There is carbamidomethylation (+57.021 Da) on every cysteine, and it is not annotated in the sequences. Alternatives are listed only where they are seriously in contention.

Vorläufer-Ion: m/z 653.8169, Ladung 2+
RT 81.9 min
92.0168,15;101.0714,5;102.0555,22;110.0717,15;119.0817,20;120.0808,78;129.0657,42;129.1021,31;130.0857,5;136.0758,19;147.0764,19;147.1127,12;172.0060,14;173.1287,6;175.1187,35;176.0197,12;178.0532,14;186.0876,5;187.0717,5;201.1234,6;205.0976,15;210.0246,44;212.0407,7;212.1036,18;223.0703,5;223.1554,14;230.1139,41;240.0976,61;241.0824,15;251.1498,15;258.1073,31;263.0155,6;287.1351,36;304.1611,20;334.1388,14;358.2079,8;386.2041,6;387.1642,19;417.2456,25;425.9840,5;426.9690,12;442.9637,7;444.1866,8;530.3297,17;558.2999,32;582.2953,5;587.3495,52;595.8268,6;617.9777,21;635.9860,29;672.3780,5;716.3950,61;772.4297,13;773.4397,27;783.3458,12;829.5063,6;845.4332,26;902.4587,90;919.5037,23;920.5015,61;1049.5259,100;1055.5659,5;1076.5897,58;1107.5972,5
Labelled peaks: y1 +R (175.1187) | y2 +E (304.1611) | y3 +I (417.2456) | y4 +L (530.3297) | y5 +G (587.3495) | y6 +E (716.3950) | y7 +E (845.4332) | y8 +G (902.4587) | y9 +F (1049.5259) | b2 +EQ (258.1073) | y2-NH3 (287.1351) | b2-H2O (240.0976) | b2-NH3 (241.0824) | b3-H2O (387.1642) | b4-H2O (444.1866) | a1 (102.0555) | a2 (230.1139) | internal GE (187.0717) | internal FG (205.0976) | internal FGE (334.1388) | imm(Q) (101.0714) | imm(F) (120.0808)
Sequences that fit:
  EQFGEEGLIER 99%
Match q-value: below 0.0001
Precursor neutral mass: 1305.619 Da

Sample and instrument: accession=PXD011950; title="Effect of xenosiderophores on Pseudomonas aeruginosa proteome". The sample analysed here came from Pseudomonas aeruginosa PAO1. Experimental condition: strain: PAO1; material: cell lysate; medium: iron-starvation medium. Peptides were produced with trypsin as the protease. The spectra were recorded on Q Exactive.